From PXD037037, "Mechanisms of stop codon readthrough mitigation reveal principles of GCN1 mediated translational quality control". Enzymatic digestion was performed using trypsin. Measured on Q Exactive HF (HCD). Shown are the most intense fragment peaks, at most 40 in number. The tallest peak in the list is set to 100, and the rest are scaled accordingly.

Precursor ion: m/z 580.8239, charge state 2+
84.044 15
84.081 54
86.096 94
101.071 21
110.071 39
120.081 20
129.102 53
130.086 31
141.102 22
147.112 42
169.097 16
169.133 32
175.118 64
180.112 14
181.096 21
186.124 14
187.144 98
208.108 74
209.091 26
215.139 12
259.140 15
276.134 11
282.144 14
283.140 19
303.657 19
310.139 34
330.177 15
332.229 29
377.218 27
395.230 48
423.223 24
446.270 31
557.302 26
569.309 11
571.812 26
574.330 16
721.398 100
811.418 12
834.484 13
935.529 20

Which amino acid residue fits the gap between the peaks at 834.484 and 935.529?
Between the peaks lies a gap of 101.045, matching threonine (T), for which the residue mass is 101.048.

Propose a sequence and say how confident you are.
QPTIFQNK(cam)K
Probability correct: 0.90

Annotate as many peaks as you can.
| m/z | ion |
|---|---|
| 147.112 | y1 +K |
| 332.229 | y2 +K(cam) |
| 446.270 | y3 +N |
| 574.330 | y4 +Q |
| 721.398 | y5 +F |
| 834.484 | y6 +I |
| 935.529 | y7 +T |
| 129.102 | y1-H2O |
| 130.086 | y1-NH3 |
| 557.302 | y4-NH3 |
| 208.108 | b2-H2O |
| 209.091 | b2-NH3 |
| 310.139 | b3-NH3 |
| 423.223 | b4-NH3 |
| 569.309 | b5-H2O |
| 101.071 | a1 |
| 187.144 | int(TI-CO) |
| 215.139 | int(TI) |
| 276.134 | int(FQ) |
| 84.044 | immonium Q-NH3 |
| 84.081 | immonium K-NH3 |
| 86.096 | immonium L/I |
| 120.081 | immonium F |

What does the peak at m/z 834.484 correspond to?
m/z 834.484 is assigned as y6, that is, the last 6 residues (IFQNKK), charge 1+.

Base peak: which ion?
The ion y5 gives the peak at m/z 721.398; it corresponds to the last 5 residues (FQNKK), charge 1+.

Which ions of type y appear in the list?
y1, y2, y3, y4, y5, y6 and y7.

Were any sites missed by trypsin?
None present.